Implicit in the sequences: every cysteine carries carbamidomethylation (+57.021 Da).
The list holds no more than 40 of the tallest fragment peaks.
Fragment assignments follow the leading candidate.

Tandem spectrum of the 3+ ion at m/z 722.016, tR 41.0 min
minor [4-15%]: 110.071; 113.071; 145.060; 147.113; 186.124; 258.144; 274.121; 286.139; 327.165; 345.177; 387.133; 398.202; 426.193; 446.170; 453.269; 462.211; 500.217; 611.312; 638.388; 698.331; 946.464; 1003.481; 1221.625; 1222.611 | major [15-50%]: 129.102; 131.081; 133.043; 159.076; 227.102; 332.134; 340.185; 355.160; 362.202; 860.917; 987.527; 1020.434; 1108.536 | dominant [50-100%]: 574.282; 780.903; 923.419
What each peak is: y_1 +K (147.113), y_3 +SQ (362.202), y_5 +PD (574.282), y_8 +PHD (923.419), y_8(2+) (462.211), y_10 +GK (1108.536), y_11 +L (1221.625), y_11(2+) (611.312), y_14(2+) +PEI (780.903), y_15(2+) +C (860.917), y_18(2+) +N[+0.9840]GL (1003.481), y_19(3+) +S (698.331), b_2 +AS (159.076), y_1-H2O (129.102), y_2-NH3 (258.144), y_3-NH3 (345.177), b_5-H2O (426.193), a_2 (131.081), int(GK) (186.124), int(PE) (227.102), int(LC) (274.121), int(N[+0.9840]GL) (286.139), int(PEI) (340.185), int(CPE) (387.133), int(N[+0.9840]GLC) (446.170), int(PEIL) (453.269), int(LCPE) (500.217), int(PEILGK) (638.388), immonium H (110.071), immonium C(cam) (133.043)
Top hit: ASN[+0.9840]GLCPEILGKPHDPDSQK
Posterior probability: 90%
Other possibilities: none in contention
Chemical formula: C91H146N26O33S | Protein's organism: Homo sapiens

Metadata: Sample source (organism): Homo sapiens. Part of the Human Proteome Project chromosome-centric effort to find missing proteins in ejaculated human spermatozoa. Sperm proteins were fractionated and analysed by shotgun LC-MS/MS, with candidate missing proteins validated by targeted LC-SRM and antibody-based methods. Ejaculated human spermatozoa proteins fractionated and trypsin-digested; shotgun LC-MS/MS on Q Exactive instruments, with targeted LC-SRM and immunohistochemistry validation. Sample conditions: material: ejaculated spermatozoa. Enzyme: trypsin. Ion dissociation was performed by HCD.